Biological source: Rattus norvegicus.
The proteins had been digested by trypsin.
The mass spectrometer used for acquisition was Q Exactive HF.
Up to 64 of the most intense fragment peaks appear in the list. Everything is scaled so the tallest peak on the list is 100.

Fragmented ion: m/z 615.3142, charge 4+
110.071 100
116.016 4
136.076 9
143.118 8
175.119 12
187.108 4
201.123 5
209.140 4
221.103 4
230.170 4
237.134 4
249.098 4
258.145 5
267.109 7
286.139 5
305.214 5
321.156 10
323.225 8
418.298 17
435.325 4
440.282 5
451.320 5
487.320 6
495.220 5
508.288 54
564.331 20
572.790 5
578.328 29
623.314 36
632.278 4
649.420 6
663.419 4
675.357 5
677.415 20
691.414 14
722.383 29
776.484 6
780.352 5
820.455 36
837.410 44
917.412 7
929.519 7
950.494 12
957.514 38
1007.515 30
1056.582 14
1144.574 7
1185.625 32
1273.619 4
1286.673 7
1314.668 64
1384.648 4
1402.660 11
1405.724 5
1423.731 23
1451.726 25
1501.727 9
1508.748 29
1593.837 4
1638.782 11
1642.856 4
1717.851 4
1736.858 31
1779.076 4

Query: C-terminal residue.
R, that is, arginine.

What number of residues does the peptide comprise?
Residues: 18.

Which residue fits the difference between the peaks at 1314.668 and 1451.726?
The step is 137.058; histidine (H) has residue mass 137.059 and matches it.

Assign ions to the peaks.
175.12,y1
508.29,y4
623.31,y5
722.38,y6
837.41,y7
950.49,y8
1007.52,y9
1144.57,y10
572.79,y10^2
1273.62,y11
1402.66,y12
1501.73,y13
1638.78,y14
418.30,b1
578.33,b2
691.41,b3
820.46,b4
957.51,b5
1056.58,b6
1185.63,b7
1314.67,b8
1451.73,b9
1508.75,b10
1736.86,b12
321.16,y2-NH3
1384.65,y12-H2O
663.42,a3
929.52,a5
1286.67,a8
1423.73,a9
209.14,internal-HV-CO
237.13,internal-HV
249.10,internal-EH-H2O
267.11,internal-EH
286.14,internal-GLD
495.22,internal-EHVE
110.07,imm(H)
136.08,imm(Y)
305.21,cleaved tag

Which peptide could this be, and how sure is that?
[TMTpro]-LC[Carbamidomethyl]IEHVEEHGLDVDGIYR - confident

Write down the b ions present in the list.
b1, b2, b3, b4, b5, b6, b7, b8, b9, b10 and b12.